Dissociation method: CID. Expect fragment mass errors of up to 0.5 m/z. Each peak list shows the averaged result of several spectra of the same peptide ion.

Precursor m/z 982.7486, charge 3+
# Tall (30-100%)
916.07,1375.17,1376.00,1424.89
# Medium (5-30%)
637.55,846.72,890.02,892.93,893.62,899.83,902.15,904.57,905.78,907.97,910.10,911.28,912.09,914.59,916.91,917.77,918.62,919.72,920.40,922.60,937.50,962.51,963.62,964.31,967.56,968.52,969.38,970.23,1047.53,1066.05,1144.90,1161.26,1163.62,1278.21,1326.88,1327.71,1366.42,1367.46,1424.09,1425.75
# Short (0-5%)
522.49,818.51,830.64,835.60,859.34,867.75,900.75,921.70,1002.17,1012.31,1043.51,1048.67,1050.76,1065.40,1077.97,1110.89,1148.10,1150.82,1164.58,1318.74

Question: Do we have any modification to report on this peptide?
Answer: Yes. To be listed: dimethylation on the N-terminus and phosphorylation on S19.

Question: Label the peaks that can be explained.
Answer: 1163.62: y9, 1376.00: y23++, 1424.09: y24++ +P, 830.64: b8, 1424.89: b13, 902.15: y7-NH3, 1065.40: y9-H3PO4, 1326.88: y22++ or y23-H3PO4++, 1164.58: y9 isotope, 1425.75: b13 isotope

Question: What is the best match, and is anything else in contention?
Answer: (+28.03)-APPPVQIVDINHDDEDDES(+79.97)DDEFAR
Match probability: 99%

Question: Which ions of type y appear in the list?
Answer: y9, y23 and y24.

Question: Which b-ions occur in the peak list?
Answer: b8 and b13.